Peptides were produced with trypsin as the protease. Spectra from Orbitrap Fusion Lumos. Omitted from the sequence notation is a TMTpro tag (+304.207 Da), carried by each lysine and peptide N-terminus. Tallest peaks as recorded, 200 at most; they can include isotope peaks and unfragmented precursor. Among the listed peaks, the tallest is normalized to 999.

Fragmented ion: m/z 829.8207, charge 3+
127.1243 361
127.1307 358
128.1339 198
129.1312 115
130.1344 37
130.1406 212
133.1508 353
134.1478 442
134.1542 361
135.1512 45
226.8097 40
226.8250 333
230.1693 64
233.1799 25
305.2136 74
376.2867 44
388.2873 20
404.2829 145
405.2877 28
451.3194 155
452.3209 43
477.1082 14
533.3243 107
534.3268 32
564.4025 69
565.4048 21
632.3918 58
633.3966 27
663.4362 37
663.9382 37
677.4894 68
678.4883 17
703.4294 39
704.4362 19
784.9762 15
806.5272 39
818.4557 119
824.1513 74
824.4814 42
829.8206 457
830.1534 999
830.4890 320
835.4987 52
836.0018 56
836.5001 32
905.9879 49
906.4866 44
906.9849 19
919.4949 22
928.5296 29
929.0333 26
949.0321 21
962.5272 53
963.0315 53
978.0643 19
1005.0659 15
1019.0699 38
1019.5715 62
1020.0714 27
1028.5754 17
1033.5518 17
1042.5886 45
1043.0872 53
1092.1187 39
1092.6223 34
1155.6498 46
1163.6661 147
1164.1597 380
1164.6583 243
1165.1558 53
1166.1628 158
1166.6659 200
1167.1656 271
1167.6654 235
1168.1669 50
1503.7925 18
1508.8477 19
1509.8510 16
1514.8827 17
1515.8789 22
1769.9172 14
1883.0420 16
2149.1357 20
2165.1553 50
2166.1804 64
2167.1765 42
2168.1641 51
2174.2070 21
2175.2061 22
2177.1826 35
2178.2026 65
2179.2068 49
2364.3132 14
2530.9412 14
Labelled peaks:
y1+ +K	451.3194
y2+ +L	564.4025
y3+ +L	677.4894
y4+ +E	806.5272
y6++ +SK	663.4362
y8++ +NE	784.9762
y9++ +T	835.4987
y11++ +AD	928.5296
y12++ +V	978.0643
y13++ +E	1042.5886
b1+ +V	404.2829
b2+ +E	533.3243
b3+ +V	632.3918
b4+ +A	703.4294
b5+ +D	818.4557
b6+ +T	919.4949
b7+ +N	1033.5518
b11++	905.9879
b12++ +L	962.5272
b13++ +L	1019.0699
a1+	376.2867
p-NH3+++	824.1513
p+++	829.8206
tag ion	305.2136
tag reporter	127.1243
tag reporter	127.1307
tag reporter	128.1339
tag reporter	129.1312
tag reporter	130.1344
tag reporter	130.1406
tag reporter	133.1508
tag reporter	134.1478
tag reporter	134.1542
tag reporter	135.1512
b1+ isotope	405.2877
y1+ isotope	452.3209
b2+ isotope	534.3268
y2+ isotope	565.4048
b3+ isotope	633.3966
y6++ isotope	663.9382
y3+ isotope	678.4883
b4+ isotope	704.4362
p-NH3+++ isotope	824.4814
p+++ isotope	830.1534
p+++ 2nd isotope	830.4890
y9++ isotope	836.0018
y9++ 2nd isotope	836.5001
b11++ isotope	906.4866
b11++ 2nd isotope	906.9849
y11++ isotope	929.0333
b12++ isotope	963.0315
b13++ isotope	1019.5715
b13++ 2nd isotope	1020.0714
y13++ isotope	1043.0872
Top candidate: VEVADTNESKELLK
Conf.: firm
Molecular formula: C91[13C]21H190N20[15N]6O35; Calculated monoisotopic mass: 2486.4414 Da; Matched intensity: 68%; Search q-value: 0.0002; Order taken from the database: S9-K10